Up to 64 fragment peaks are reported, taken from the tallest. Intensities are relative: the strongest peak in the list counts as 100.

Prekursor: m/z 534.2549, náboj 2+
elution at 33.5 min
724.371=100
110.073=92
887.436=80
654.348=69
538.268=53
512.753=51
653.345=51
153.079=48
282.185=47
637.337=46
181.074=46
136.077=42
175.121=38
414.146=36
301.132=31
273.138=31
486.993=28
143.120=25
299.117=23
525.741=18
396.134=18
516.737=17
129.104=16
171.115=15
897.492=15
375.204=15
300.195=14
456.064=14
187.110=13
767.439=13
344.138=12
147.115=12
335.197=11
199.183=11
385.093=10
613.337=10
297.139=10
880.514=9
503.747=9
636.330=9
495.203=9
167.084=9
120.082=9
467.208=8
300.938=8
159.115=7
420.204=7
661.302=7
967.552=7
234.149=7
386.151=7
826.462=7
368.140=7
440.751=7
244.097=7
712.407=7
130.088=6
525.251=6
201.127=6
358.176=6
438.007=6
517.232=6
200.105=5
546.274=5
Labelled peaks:
  175.121 y1 +R
  375.204 y3 +AE
  538.268 y4 +Y
  637.337 y5 +V
  724.371 y6 +S
  887.436 y7 +Y
  181.074 b1 +(carb)-H
  344.138 b2 +Y
  358.176 y3-17
  153.079 a1
  525.251 parent-18(2+)
  525.741 parent-17(2+)
  159.115 internal SV-28
  187.110 internal SV
  110.073 immonium H
  136.077 immonium Y
Assignment: (carb)-HYSVYAER (90%)
Modified residues: carbamylation on the N-terminus; Explained intensity: 45%; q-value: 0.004; Measured neutral mass: 1066.495 Da

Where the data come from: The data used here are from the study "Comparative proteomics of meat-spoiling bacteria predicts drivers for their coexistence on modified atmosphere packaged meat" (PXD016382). The sample: material: bacterial cells; medium: meat simulation medium; time: exponential growth phase. The digestion used trypsin. Instrument used: Q Exactive HF-X. Fragmentation used: HCD.